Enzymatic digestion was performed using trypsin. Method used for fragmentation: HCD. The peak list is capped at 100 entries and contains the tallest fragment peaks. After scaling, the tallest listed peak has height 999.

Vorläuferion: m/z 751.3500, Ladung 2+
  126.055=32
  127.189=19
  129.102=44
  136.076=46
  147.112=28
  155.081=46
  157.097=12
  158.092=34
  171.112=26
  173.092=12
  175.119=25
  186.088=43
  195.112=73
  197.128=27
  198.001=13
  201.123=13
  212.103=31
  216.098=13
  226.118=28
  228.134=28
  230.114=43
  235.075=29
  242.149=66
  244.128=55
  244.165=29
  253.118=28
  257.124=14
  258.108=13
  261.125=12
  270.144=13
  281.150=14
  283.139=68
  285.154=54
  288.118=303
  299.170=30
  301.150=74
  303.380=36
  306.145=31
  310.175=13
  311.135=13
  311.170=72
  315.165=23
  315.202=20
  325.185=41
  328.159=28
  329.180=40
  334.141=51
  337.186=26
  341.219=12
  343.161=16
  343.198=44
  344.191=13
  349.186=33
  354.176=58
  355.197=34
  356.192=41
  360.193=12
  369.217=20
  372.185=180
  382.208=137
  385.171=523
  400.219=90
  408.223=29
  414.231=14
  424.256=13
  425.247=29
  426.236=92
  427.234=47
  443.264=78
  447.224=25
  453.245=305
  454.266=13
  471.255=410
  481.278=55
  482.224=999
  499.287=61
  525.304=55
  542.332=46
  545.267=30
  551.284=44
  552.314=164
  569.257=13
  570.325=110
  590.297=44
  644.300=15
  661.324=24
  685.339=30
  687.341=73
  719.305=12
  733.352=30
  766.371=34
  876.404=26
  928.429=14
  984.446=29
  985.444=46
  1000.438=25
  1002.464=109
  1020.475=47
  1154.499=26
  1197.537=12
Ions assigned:
a2: 129.102
Imm-Y: 136.076
b2: 157.097
internal GQA: 257.124
b3: 285.154
y3: 288.118
internal AAY: 306.145
internal GQAA: 328.159
internal TGSP: 343.161
internal PPPG: 349.186
b4: 356.192
y4: 385.171
b5: 427.234
y5: 482.224
y6: 569.257
b6: 590.297
b7-NH3: 644.300
b7: 661.324
b11-H2O: 1002.464
b11: 1020.475
b13-NH3: 1197.537
Proposed peptides:
  VGQAAYANTGSPPPGD, 99%
Modifications: none; Formula: C64H96N18O24; Explained intensity: 39%; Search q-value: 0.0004; Measured neutral mass: 1500.685 Da; Peptide ends: one end was not made by the enzyme